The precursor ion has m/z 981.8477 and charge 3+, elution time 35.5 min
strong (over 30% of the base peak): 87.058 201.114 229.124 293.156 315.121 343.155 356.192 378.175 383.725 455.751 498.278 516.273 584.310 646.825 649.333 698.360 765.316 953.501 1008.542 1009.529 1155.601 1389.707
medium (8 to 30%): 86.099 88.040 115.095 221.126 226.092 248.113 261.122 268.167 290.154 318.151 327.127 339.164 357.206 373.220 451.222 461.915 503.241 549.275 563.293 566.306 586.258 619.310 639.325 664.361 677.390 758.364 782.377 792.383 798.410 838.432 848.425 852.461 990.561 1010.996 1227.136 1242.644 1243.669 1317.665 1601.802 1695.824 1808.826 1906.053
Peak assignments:
y7: 798.41
y9: 1008.54
y10: 1155.60
y11: 1242.64
y12: 1389.71
y18(2+): 1009.53
b2: 229.12
b3: 343.16
b5: 584.31
b6: 698.36
y9-H2O: 990.56
b5-H2O: 566.31
a1: 88.04
int PLG: 268.17
int NLQ: 356.19
int PLGFT: 516.27
immonium L/I: 86.10
Proposed sequence: DLNLQNEVLPLGFTFSFPLDQHGLTK
Reliability: high
Close rivals: none close
Modified residues: none
Molecular formula: C136H207N33O40
Theoretical neutral mass: 2942.5178 Da
Error: +1.2 ppm
Backbone bonds with an ion: 10 of 25
Species: Apis mellifera

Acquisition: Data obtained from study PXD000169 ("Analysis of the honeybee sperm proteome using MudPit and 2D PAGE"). Sample species: Apis mellifera. Recorded for this sample: material: sperm; time: adult male, 2-3 weeks after emergence; method: MudPIT, strong cation exchange then C18, Agilent QTOF. Proteins were subjected to digestion with trypsin.